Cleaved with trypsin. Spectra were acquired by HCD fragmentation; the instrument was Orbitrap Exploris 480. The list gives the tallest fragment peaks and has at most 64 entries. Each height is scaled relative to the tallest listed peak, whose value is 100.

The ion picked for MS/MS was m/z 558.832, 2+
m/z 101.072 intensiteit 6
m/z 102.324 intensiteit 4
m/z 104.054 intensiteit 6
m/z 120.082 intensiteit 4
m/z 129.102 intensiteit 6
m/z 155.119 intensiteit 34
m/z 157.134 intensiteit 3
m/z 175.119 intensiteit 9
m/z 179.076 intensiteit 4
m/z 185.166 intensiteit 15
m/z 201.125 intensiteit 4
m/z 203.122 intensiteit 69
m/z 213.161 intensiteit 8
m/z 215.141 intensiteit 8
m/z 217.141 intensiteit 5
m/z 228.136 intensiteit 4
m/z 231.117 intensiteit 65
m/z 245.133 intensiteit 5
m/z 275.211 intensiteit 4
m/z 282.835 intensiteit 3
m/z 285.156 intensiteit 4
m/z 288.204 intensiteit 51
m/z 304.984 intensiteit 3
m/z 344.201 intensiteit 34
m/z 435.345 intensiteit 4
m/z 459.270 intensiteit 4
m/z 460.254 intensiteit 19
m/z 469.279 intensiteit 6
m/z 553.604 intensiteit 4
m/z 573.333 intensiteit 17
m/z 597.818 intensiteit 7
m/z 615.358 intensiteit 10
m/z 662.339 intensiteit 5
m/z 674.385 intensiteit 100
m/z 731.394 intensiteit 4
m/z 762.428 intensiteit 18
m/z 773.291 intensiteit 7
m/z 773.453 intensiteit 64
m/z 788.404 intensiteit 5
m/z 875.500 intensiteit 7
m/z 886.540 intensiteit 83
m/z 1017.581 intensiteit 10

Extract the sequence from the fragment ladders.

The precursor m/z of 558.832 at charge 2+ translates to a neutral mass of 1115.649 Da.

y series from the C-terminal end, starting value H2O + H+ (19.018):
y1 175.119: +156.101 = R
y2 288.204: +113.085 = L/I
y4 460.254: +172.050 = possibly D + G (order not shown)
y5 573.333: +113.079 = L/I
y6 674.385: +101.052 = T
y7 773.453: +99.068 = V
y8 886.540: +113.087 = L/I
y9 1017.581: +131.041 = M
Intact peptide (MH+) less the final y ion: 99.08 = V

Beginning at a proton (1.007), read the b ions from the N-terminus:
b2 231.117: +230.110 = possibly E + T, or M + V (order not shown)
b3 344.201: +113.084 = L/I

From these steps alone: VMLVTL{172.050}LR. I and L are not distinguished.

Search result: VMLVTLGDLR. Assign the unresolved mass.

GD accounts for the 172.050 gap (calc. 172.048).
Total: 1115.637 Da calculated, 1115.649 Da from the precursor.

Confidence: 0.99
Explained peaks:
| m/z | ion |
|---|---|
| 104.054 | immonium M |
| 175.119 | y1 |
| 185.166 | int. LV-CO |
| 201.125 | int. VT |
| 203.122 | a2 |
| 213.161 | int. LV |
| 215.141 | int. TL |
| 231.117 | b2 |
| 245.133 | int. ML |
| 288.204 | y2 |
| 344.201 | b3 |
| 460.254 | y4 |
| 573.333 | y5 |
| 674.385 | y6 |
| 773.453 | y7 |
| 886.540 | y8 |
| 1017.581 | y9 |